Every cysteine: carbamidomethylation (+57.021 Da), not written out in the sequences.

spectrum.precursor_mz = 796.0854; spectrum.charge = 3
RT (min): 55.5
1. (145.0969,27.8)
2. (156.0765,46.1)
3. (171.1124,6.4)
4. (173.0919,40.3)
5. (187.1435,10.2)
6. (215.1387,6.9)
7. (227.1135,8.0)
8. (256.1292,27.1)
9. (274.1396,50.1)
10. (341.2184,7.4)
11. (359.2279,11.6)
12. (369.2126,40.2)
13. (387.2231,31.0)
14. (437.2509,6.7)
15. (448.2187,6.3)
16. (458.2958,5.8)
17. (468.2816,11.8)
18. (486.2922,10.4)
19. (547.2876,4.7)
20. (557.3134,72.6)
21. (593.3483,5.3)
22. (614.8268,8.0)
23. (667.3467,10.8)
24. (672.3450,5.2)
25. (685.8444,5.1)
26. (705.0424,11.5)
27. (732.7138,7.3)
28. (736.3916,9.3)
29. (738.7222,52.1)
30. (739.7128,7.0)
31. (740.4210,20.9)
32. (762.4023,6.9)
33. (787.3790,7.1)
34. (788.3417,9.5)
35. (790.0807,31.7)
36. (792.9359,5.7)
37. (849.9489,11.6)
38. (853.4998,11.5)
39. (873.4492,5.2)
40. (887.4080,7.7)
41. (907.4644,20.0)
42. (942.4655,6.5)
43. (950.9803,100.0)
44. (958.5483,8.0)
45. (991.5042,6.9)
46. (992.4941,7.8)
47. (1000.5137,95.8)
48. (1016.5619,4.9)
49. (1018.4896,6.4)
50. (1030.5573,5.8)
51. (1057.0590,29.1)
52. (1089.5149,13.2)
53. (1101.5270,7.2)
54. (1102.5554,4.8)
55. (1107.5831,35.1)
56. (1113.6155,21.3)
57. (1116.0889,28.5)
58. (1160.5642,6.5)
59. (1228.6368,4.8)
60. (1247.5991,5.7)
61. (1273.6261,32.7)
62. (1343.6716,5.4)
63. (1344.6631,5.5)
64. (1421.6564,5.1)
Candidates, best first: {"TATIVSDNLKDDPYIFRPIAH": "almost certain"}
Chemical formula: C108H168N28O33
Precursor error: +0.6 ppm
Share of listed intensity explained: 86%
Cleavages seen: 19 of 20
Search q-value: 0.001
Source protein: Pre-mRNA-splicing factor cwf10 (cwf10, O94316)
Protein positions: 576-596
Neutral mass: 2385.234 Da
Peptide ends: one end was not made by the enzyme
Residues whose order the peaks leave open: P18-I19
Fragment matches:
156.0765	y1
227.1135	y2
437.2509	y4
593.3483	y5
740.4210	y6
853.4998	y7
1016.5619	y8
1113.6155	y9
557.3134	y9 2+
1228.6368	y10
614.8268	y10 2+
1343.6716	y11
672.3450	y11 2+
736.3916	y12 2+
792.9359	y13 2+
849.9489	y14 2+
907.4644	y15 2+
950.9803	y16 2+
1000.5137	y17 2+
1057.0590	y18 2+
705.0424	y18 3+
1107.5831	y19 2+
738.7222	y19 3+
762.4023	y20 3+
173.0919	b2
274.1396	b3
387.2231	b4
486.2922	b5
1273.6261	b12
685.8444	b13 2+
1116.0889	b20 2+
942.4655	y16-NH3 2+
991.5042	y17-H2O 2+
256.1292	b3-H2O
369.2126	b4-H2O
468.2816	b5-H2O
145.0969	a2
359.2279	a4
458.2958	a5
790.0807	precursor-H2O 3+
187.1435	internal-TI-CO
215.1387	internal-TI

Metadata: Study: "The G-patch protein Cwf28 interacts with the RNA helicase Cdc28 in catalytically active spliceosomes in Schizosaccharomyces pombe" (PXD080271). Sample from Schizosaccharomyces pombe. Sample conditions: strain: h- cwf28-TAP::KanMX4; genotype: Cwf28 C-terminally TAP-tagged; material: tandem affinity purification eluate from cells; treatment: bait: Cwf28-TAP; medium: YE + 5S, 32 °C; extract: tandem affinity purification, tryptic digest. The enzyme used for digestion was trypsin. Spectra were recorded on LTQ Orbitrap Elite using HCD fragmentation.